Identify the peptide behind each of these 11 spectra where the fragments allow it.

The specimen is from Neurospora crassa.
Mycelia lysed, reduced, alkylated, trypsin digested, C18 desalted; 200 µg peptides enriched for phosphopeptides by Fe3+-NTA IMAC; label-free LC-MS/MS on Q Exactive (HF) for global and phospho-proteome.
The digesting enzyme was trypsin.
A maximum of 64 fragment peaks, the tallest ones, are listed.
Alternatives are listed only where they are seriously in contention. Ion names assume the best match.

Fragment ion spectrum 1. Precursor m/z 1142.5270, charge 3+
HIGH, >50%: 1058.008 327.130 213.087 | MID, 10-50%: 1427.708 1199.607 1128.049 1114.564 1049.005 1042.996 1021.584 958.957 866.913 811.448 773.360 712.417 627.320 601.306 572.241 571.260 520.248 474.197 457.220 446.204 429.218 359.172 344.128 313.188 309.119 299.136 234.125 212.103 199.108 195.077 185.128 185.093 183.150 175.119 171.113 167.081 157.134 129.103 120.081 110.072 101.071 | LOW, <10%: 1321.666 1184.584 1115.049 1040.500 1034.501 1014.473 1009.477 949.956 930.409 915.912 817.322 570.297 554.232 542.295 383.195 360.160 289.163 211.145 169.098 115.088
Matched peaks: 175.119 = y1 +R, 289.163 = y2 +N, 520.248 = y5 +SGS, 344.128 = y6^2 +S[Phospho], 915.912 = y18^2, 213.087 = b2 +DP, 327.130 = b3 +N, 474.197 = b4 +F, 571.260 = b5 +P, 817.322 = b7 +DM, 930.409 = b8 +L, 359.172 = y3-NH3, 773.360 = y8-H3PO4, 866.913 = y18-H3PO4^2, 958.957 = y20-H3PO4^2, 1009.477 = y21-H3PO4^2, 1058.008 = y22-H3PO4^2, 1114.564 = y23-H3PO4^2, 1199.607 = y25-H3PO4^2, 1321.666 = y27-H3PO4^2, 1427.708 = y29-H3PO4^2, 195.077 = b2-H2O, 309.119 = b3-H2O, 554.232 = b5-NH3, 185.093 = a2, 299.136 = a3, 446.204 = a4, 171.113 = internal-LG, 183.150 = internal-LP-CO, 199.108 = internal-PT, 211.145 = internal-LP, 212.103 = internal-PN, 360.160 = internal-DML, 383.195 = internal-PTPS, 570.297 = internal-PDMLL, 627.320 = internal-PDMLLG, 120.081 = imm. F
First choice: DPNFPDMLLGLPTPSPGFVGASMGRPSS[Phospho]SGSNR
Confidence: uncertain
Also possible: DPNFPDMLLGLPTPSPGFVGASMGRPS[Phospho]SSGSNR, uncertain
Localization is not certain.

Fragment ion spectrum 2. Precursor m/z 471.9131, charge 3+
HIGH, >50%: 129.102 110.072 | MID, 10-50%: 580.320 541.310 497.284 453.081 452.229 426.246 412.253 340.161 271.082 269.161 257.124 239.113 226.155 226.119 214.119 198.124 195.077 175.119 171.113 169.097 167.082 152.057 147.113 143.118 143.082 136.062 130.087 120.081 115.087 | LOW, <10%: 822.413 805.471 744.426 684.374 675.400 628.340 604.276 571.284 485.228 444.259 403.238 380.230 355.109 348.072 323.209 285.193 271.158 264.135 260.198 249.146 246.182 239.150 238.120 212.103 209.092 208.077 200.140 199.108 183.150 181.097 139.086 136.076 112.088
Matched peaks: 175.119 = y1 +R, 426.246 = y4 +PPG, 452.229 = y8^2, 143.082 = b2 +AA, 214.119 = b3 +A, 580.320 = y6-H3PO4, 805.471 = y8-H3PO4, 403.238 = y8-H3PO4^2, 115.087 = a2, 112.088 = imm. R-NH3
First choice: AAAVPTPKAT[Phospho]PPGR
Confidence: probable
Modifications: phosphorylation on T10
Mass error: -0.2 ppm
Order not shown by the fragments: V4-T6, P7-T10, P11-G13

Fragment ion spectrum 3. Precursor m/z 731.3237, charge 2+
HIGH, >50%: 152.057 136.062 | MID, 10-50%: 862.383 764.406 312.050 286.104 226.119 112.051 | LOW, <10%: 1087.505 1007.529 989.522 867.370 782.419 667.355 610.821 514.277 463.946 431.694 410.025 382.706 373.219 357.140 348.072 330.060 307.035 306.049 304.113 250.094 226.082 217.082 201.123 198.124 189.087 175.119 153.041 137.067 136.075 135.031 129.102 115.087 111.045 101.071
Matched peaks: 175.119 = y1 +R, 373.219 = y3 +PT, 862.383 = y7, 431.694 = y7^2, 217.082 = b2 +SE, 304.113 = b3 +S, 667.355 = y6-H3PO4, 764.406 = y7-H3PO4, 382.706 = y7-H3PO4^2, 989.522 = y9-H3PO4, 286.104 = b3-H2O, 357.140 = b4-H2O, 189.087 = a2, 101.071 = imm. Q
First choice: SESAPQPPQS[Phospho]PTR
Confidence: secure
Modifications: phosphorylation on S10
Mass error: +2.2 ppm
Order not shown by the fragments: S1-E2, A4-Q6, P7-S10, P11-T12

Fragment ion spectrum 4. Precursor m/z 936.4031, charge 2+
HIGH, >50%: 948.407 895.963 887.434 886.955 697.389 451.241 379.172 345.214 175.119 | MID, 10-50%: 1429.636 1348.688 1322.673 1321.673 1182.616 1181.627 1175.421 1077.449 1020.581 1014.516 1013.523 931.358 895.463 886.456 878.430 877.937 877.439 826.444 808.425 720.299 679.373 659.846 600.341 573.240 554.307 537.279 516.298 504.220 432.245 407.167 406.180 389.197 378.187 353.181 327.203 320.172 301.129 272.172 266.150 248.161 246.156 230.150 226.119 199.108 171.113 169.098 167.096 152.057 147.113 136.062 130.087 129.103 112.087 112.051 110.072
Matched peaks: 147.113 = y1 +K, 248.161 = y2 +T, 345.214 = y3 +P, 432.245 = y4 +S, 600.341 = y6 +PA, 697.389 = y7 +P, 320.172 = b2 +RY, 931.358 = b7, 1175.421 = b9 +DE, 129.103 = y1-H2O, 130.087 = y1-NH3, 230.150 = y2-H2O, 327.203 = y3-H2O, 679.373 = y7-H2O, 808.425 = y8-H2O, 389.197 = b3-H3PO4, 504.220 = b4-H3PO4, 720.299 = b6-H3PO4, 948.407 = b8-H3PO4, 1077.449 = b9-H3PO4, 1429.636 = b13-H3PO4, 266.150 = internal-PPA, 353.181 = internal-PPAS, 112.087 = imm. R-NH3
First choice: RYS[Phospho]DSEIDEPPASPTK
Confidence: probable
Modifications: phosphorylation on S3
Mass error: -3.7 ppm
Order not shown by the fragments: R1-Y2, S3-I7, D8-E9, P11-A12

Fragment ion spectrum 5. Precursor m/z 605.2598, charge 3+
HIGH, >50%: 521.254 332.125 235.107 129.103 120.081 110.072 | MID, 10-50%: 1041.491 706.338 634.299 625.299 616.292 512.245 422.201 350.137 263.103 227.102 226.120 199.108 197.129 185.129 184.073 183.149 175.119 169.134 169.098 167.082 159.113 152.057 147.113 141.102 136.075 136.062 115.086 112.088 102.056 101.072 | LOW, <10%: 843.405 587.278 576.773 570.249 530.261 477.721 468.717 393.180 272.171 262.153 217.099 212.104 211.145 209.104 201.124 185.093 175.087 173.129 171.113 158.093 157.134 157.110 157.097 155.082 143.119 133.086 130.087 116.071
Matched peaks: 175.119 = y1 +R, 262.153 = y2 +S, 570.249 = y9^2, 263.103 = b2 +DF, 350.137 = b3 +S, 157.110 = y1-H2O, 158.093 = y1-NH3, 706.338 = y6-H3PO4, 843.405 = y7-H3PO4, 422.201 = y7-H3PO4^2, 1041.491 = y9-H3PO4, 521.254 = y9-H3PO4^2, 634.299 = y11-H3PO4^2, 332.125 = b3-H2O, 235.107 = a2, 169.134 = internal-VP-CO, 171.113 = internal-PT-CO, 197.129 = internal-VP, 199.108 = internal-PT, 227.102 = internal-PE, 102.056 = imm. E, 110.072 = imm. H, 112.088 = imm. R-NH3, 120.081 = imm. F
First choice: DFSVPEPTHS[Phospho]HTHSR
Confidence: uncertain
Also possible: DFSVPEPTHSHT[Phospho]HSR, uncertain; DFSVPEPTHSHTHS[Phospho]R, outside chance
Localization is not certain.

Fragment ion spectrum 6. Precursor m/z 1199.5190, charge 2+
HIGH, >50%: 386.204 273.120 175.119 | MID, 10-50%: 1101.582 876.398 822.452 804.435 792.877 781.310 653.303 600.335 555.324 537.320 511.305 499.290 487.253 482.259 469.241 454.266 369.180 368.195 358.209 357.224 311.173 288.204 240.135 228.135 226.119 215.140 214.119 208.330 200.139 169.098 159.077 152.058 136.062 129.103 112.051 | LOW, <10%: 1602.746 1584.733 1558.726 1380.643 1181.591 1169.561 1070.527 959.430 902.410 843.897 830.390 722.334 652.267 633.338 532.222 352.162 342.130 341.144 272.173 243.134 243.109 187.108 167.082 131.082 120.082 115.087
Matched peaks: 175.119 = y1 +R, 288.204 = y2 +L, 653.303 = y5 +PTS[Phospho], 159.077 = b2 +SA, 273.120 = b3 +N, 386.204 = b4 +L, 499.290 = b5 +I, 600.335 = b6 +T, 1380.643 = b13, 357.224 = y3-H3PO4, 555.324 = y5-H3PO4, 368.195 = b4-H2O, 369.180 = b4-NH3, 482.259 = b5-NH3, 131.082 = a2, 358.209 = a4, 200.139 = internal-NL-CO, 215.140 = internal-IT, 226.119 = internal-PQ, 228.135 = internal-NL, 341.144 = internal-PQD, 652.267 = internal-PQDSSH
First choice: SANLITPQDSSHEPTS[Phospho]PTS[Phospho]LR
Confidence: probable
Modifications: phosphorylation on S16 and phosphorylation on S19
Mass error: -0.7 ppm
Order not shown by the fragments: S1-A2, P7-E13, P14-S16, P17-S19

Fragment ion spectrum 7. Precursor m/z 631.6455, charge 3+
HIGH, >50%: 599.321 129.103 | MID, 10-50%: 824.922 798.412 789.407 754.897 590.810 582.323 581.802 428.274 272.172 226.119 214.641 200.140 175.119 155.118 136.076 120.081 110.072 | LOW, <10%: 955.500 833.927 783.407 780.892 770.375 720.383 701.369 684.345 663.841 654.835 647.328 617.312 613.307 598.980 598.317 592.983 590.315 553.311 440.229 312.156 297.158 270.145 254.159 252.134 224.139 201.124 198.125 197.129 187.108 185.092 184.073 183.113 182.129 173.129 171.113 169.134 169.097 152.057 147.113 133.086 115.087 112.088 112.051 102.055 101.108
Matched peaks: 175.119 = y1 +R, 272.172 = y2 +P, 428.274 = y3 +R, 214.641 = y3^2, 701.369 = y6 +ASD, 599.321 = y11^2, 663.841 = y12^2 +E, 720.383 = y13^2 +L, 200.140 = b2 +KA, 254.159 = y2-H2O, 613.307 = y5-NH3, 684.345 = y6-NH3, 955.500 = y9-NH3, 590.315 = y11-H2O^2, 590.810 = y11-NH3^2, 654.835 = y12-H2O^2, 754.897 = y14-H3PO4^2, 798.412 = y15-H3PO4^2, 833.927 = y16-H3PO4^2, 182.129 = b2-H2O, 183.113 = b2-NH3, 270.145 = b3-NH3, 598.317 = b6-H3PO4, 101.108 = a1, 598.980 = prec-H3PO4^3, 173.129 = internal-SL-CO, 198.125 = internal-PQ-CO, 201.124 = internal-SL, 226.119 = internal-PQ, 297.158 = internal-PQA, 102.055 = imm. E, 112.088 = imm. R-NH3
First choice: KASS[Phospho]LEPQASLASDRPR
Confidence: probable
Also possible: KAS[Phospho]SLEPQASLASDRPR, outside chance
Localization is not certain.
Modifications: phosphorylation on S4
Mass error: -0.3 ppm
Order not shown by the fragments: K1-A2, S3-S4, P7-L11, A12-D14

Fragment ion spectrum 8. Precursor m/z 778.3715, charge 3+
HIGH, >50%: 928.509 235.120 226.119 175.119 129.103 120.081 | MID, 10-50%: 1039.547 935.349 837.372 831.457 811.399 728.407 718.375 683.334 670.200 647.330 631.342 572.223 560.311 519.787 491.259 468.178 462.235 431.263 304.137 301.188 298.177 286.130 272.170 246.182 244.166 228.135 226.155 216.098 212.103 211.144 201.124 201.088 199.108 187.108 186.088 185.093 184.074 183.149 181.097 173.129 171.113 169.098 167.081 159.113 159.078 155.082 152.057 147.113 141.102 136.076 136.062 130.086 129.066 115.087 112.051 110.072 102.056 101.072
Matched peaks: 147.113 = y1 +K, 246.182 = y2 +V, 431.263 = y4 +GQ, 560.311 = y5 +E, 631.342 = y6 +A, 718.375 = y7 +S, 831.457 = y8 +L, 928.509 = y9 +P, 670.200 = b5, 935.349 = b8 +PPA, 468.178 = b8^2, 129.103 = y1-H2O, 130.086 = y1-NH3, 1039.547 = y10-NH3, 519.787 = y10-H2O^2, 572.223 = b5-H3PO4, 837.372 = b8-H3PO4, 228.135 = internal-AVG, 298.177 = internal-PLS, 101.072 = imm. Q, 102.056 = imm. E, 110.072 = imm. H, 120.081 = imm. F
First choice: M[Oxidation]S[Phospho]FHAPPAVGSVQPLSAEGQVK
Confidence: probable
Modifications: oxidation on M1 and phosphorylation on S2
Mass error: +0.2 ppm
Order not shown by the fragments: M1-A5, P6-A8, V9-Q13, G19-Q20

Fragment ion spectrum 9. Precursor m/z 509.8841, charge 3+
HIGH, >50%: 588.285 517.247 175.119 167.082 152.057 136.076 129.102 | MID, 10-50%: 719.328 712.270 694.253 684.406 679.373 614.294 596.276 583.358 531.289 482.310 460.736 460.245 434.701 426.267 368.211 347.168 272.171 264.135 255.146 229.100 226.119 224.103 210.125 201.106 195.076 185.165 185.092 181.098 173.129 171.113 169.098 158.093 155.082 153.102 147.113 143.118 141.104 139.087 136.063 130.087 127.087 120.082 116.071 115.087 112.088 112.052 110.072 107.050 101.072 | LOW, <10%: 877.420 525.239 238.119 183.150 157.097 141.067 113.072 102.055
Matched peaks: 175.119 = y1 +R, 517.247 = y5, 588.285 = y6 +A, 719.328 = y7 +M, 712.270 = b6, 158.093 = y1-NH3, 614.294 = b6-H3PO4, 694.253 = b6-H2O, 102.055 = imm. E, 112.088 = imm. R-NH3
First choice: RES[Phospho]TSAPMAGGNNR
Confidence: outside chance
Also possible: REST[Phospho]SAPMAGGNNR, outside chance; RESTS[Phospho]APMAGGNNR, outside chance
Localization is not certain.

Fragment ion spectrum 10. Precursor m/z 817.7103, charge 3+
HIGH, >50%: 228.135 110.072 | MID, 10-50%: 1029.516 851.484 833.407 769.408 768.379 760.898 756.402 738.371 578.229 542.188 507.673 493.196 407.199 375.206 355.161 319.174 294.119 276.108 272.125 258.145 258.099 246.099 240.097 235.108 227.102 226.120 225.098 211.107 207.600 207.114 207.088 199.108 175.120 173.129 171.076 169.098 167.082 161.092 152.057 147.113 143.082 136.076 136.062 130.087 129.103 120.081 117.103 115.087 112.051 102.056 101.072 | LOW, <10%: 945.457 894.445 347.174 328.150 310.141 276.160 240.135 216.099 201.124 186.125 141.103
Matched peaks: 175.120 = y1 +R, 319.174 = y3 +GS, 756.402 = y7, 228.135 = b2 +VQ, 375.206 = b3 +F, 211.107 = b2-NH3, 240.135 = internal-PAA, 258.145 = internal-VAS, 272.125 = internal-DGV, 310.141 = internal-PET-H2O, 328.150 = internal-PET, 347.174 = internal-QFA, 355.161 = internal-PAAD, 101.072 = imm. Q, 102.056 = imm. E, 120.081 = imm. F
First choice: VQFAPETSPAADGVASS[Phospho]PPKDGSR
Confidence: uncertain
Also possible: VQFAPETSPAADGVAS[Phospho]SPPKDGSR, outside chance; VQFAPETS[Phospho]PAADGVASSPPKDGSR, outside chance
Localization is not certain.

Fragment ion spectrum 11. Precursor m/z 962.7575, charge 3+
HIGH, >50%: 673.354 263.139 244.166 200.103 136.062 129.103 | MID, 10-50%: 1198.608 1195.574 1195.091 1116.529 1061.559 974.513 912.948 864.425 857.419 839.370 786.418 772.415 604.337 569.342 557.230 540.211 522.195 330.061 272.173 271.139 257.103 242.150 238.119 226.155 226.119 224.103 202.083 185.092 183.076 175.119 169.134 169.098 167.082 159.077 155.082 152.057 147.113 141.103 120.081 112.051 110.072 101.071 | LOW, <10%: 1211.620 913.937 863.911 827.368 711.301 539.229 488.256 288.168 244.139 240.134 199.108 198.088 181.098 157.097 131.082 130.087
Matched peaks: 147.113 = y1 +K, 244.166 = y2 +P, 673.354 = y7, 974.513 = y10 +STL, 1061.559 = y11 +S, 1198.608 = y12 +H, 1116.529 = y22^2, 159.077 = b2 +SA, 129.103 = y1-H2O, 130.087 = y1-NH3, 226.155 = y2-H2O, 557.230 = b6-H3PO4, 711.301 = b8-H3PO4, 131.082 = a2, 110.072 = imm. H
First choice: SASNNT[Phospho]PGNNYSSSNIHSSTLPSSSAPK
Confidence: favoured
Also possible: SAS[Phospho]NNTPGNNYSSSNIHSSTLPSSSAPK, outside chance
Localization is not certain.